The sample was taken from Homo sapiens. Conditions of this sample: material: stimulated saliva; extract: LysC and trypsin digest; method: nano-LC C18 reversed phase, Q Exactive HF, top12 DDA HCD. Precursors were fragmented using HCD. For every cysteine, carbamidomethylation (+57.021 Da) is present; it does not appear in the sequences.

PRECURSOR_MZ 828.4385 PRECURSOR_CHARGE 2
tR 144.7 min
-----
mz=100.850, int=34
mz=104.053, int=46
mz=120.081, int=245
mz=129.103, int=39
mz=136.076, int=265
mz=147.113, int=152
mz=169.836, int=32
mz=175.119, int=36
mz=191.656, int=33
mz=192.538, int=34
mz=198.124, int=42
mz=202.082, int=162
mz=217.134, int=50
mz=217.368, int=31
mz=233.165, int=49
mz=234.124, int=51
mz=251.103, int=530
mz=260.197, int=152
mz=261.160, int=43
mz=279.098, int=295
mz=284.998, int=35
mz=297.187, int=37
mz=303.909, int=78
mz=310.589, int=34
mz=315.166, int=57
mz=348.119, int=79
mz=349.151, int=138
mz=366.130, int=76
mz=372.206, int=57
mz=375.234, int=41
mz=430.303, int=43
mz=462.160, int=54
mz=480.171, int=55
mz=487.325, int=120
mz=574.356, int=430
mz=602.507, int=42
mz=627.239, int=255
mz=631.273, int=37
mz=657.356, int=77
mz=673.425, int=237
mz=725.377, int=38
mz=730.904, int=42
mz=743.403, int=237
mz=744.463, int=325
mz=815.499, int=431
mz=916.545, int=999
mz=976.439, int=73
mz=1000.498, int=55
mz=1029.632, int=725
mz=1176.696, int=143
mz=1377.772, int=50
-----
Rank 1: DYSNFLTAAVSGGIIK
Posterior probability: 99%
Competing matches: nothing close
Chemical formula: C75H118N18O24; Monoisotopic mass: 1654.8566 Da; Mass error: +3.5 ppm; Order not fixed by the main ion series: D1-Y2, G13-I14
Marked peaks: y10 = 916.545, y11 = 1029.632, a2 = 251.103, y9 = 815.499, y6 = 574.356, y8 = 744.463, b2 = 279.098, immonium Y = 136.076, b5 = 627.239, immonium F = 120.081, y7 = 673.425, internal SN = 202.082, y2 = 260.197, y1 = 147.113, y12 = 1176.696, internal SNF = 349.151, y5 = 487.325, b3-H2O = 348.119, b3 = 366.130, internal AVSG = 315.166, b4 = 480.171, b4-H2O = 462.160, y14 = 1377.772, internal FL-CO = 233.165, internal FL = 261.160, y4 = 430.303, y1-H2O = 129.103